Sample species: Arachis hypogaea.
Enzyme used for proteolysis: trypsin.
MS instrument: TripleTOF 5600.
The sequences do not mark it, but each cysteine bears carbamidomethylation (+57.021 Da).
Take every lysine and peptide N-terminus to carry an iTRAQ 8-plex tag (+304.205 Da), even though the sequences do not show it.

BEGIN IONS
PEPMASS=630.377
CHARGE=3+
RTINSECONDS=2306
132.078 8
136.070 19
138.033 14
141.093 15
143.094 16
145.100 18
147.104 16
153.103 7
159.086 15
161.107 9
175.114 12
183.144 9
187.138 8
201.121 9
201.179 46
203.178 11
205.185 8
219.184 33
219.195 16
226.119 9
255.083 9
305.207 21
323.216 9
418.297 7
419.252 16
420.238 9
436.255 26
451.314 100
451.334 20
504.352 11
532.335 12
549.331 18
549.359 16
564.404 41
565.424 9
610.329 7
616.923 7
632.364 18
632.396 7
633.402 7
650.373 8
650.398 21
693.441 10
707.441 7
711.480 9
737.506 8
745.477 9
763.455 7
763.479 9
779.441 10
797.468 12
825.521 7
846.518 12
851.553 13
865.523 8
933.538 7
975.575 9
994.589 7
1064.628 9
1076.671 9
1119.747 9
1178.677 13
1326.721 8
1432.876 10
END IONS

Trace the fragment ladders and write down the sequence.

The precursor, m/z 630.377 with charge state 3+, has neutral mass 1888.109 Da.

y ions: C-terminus first, starting mass water plus a proton (19.018):
y1 451.314: +432.296 = K(+304.21)
y2 564.404: +113.090 = L/I
y3 711.480: +147.076 = F
y4 825.521: +114.041 = N
Step from the last y ion to MH+: 1063.60 = residues left unassigned

b series, N-terminal residue first, counted from a proton (1.007):
b1 436.255: +435.248 = M with the terminal +304.21
b2 549.331: +113.076 = L/I
b3 650.373: +101.042 = T

Given the precursor mass, the b ion at 650.373 and the y ion at 825.521 break bonds that are 414.23 apart: residues left unassigned

Partial sequence: MLT<gap 414.23>NFLK. I and L are not distinguished.

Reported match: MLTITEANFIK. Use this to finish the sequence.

ITEA accounts for the 414.23 gap (calc. 414.211).
Its calculated mass is 1888.095 Da, and the precursor gives 1888.109.

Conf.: 0.99
Fragment ions: [(451.314, "y1"), (564.404, "y2"), (711.480, "y3"), (825.521, "y4"), (436.255, "b1"), (549.331, "b2"), (650.373, "b3"), (763.479, "b4"), (632.364, "b3-H2O"), (846.518, "b5-H2O")]